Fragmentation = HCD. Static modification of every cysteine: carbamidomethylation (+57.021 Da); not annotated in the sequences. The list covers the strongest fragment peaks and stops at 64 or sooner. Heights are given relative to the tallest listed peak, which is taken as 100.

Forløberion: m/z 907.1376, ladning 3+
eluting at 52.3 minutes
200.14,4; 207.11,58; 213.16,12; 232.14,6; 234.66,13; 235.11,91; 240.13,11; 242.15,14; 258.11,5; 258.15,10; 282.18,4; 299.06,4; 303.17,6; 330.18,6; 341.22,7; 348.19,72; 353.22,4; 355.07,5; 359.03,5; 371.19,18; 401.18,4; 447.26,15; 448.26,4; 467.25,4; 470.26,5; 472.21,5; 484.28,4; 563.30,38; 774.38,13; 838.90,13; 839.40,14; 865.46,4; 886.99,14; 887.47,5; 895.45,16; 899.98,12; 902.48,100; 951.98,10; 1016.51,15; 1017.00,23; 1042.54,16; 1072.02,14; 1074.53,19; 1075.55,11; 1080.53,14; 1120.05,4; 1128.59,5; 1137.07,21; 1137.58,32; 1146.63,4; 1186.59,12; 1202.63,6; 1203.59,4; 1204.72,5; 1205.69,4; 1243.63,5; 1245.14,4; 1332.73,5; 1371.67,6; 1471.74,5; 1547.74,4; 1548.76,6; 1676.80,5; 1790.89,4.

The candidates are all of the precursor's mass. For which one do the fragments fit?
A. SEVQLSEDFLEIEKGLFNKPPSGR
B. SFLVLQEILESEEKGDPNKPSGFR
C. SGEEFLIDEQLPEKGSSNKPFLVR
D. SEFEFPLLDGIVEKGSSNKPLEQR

B
A count of matched b and y ions gives 3 for A, 17 for B, 0 for C and 0 for D.

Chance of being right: 0.99
Peaks accounted for: [(207.11, "a2"), (213.16, "int LV"), (235.11, "b2"), (240.13, "int EK-H2O"), (242.15, "int LQ"), (258.11, "int QE"), (258.15, "int EK"), (330.18, "b3-H2O"), (341.22, "int VLQ"), (348.19, "b3"), (371.19, "int LQE"), (447.26, "b4"), (470.26, "int VLQE"), (484.28, "int LQEI"), (563.30, "y5"), (774.38, "y14(2+)"), (838.90, "y15(2+)"), (839.40, "y15(2+) isotope"), (895.45, "y16(2+)"), (902.48, "y8"), (951.98, "y17(2+)"), (1016.51, "y18(2+)"), (1017.00, "y18(2+) isotope"), (1072.02, "y19-NH3(2+)"), (1074.53, "y10"), (1080.53, "y19(2+)"), (1137.07, "y20(2+)"), (1137.58, "y20(2+) isotope"), (1186.59, "y21(2+)"), (1202.63, "y11"), (1547.74, "y14"), (1548.76, "y14 isotope"), (1676.80, "y15")]